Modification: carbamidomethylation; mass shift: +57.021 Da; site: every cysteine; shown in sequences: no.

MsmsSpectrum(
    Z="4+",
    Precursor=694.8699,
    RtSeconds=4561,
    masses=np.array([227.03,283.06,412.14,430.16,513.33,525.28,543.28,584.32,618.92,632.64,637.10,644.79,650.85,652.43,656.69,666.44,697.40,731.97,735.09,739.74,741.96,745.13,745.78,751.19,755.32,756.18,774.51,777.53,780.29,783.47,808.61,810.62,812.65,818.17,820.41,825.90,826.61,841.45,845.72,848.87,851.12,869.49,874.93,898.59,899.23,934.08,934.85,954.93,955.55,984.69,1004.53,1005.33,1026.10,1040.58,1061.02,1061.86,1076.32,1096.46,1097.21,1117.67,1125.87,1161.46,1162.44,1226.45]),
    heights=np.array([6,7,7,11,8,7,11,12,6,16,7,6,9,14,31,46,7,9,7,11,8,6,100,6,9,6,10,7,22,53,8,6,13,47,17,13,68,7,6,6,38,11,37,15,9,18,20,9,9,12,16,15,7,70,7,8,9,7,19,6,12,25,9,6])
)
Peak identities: y19 3+ at 745.78, y20 3+ at 783.47, b21 3+ at 818.17, b22 3+ at 851.12, b23 3+ at 874.93, b20 3+ at 780.29, y11 2+ at 632.64, b5 at 543.28, b4 at 430.16, b7 at 755.32, b5-H2O at 525.28, b4-H2O at 412.14, b10-H2O at 1096.46, b3-H2O at 283.06, y2 at 227.03, y19 2+ at 1117.67, b21 2+ at 1226.45
Call: DGKEIPDFVLNREPYRHATVLVAH
Estimated probability: 99%
PTMs: none | Calculated monoisotopic mass: 2775.4456 Da | Explained intensity: 37% | Taxon: Schizosaccharomyces pombe

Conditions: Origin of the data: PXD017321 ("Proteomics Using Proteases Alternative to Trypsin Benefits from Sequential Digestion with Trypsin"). This one is from Schizosaccharomyces pombe OY26. Acquired on LTQ Orbitrap Elite with CID. Fragment tolerance: 0.5 m/z.